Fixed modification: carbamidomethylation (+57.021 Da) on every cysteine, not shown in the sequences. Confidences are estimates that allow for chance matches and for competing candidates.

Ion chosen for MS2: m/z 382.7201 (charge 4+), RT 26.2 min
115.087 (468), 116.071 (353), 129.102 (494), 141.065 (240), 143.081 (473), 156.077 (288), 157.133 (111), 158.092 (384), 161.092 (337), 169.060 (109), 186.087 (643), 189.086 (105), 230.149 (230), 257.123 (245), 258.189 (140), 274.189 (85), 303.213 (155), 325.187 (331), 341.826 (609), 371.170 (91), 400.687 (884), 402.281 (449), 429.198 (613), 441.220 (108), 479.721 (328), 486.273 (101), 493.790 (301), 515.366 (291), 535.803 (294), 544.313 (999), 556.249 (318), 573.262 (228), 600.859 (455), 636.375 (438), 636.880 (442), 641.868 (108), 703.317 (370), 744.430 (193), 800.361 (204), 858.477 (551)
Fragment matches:
  303.213 y2
  402.281 y3
  515.366 y4
  258.189 y4++
  744.430 y6
  858.477 y7
  493.790 y8++
  544.313 y9++
  600.859 y10++
  636.375 y11++
  486.273 y13+++
  143.081 b2
  257.123 b3
  129.102 y1-H2O
  535.803 y9-NH3++
  441.220 b9-NH3++
  115.087 a2
  158.092 internal AN-CO
  186.087 internal AN
  230.149 internal TK
  636.880 y11++ 13C
Hits: {"AANAITKNNDLVRK": "very strong, 99%"}
Elemental formula: C64H114N22O21 | Precursor mass error: -1.0 ppm | Observed mass: 1526.851 Da | Order not fixed by the main ion series: N9-D10, R13-K14

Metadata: Source organism: Homo sapiens. The digesting enzyme was trypsin. MS2 fragmentation method: HCD.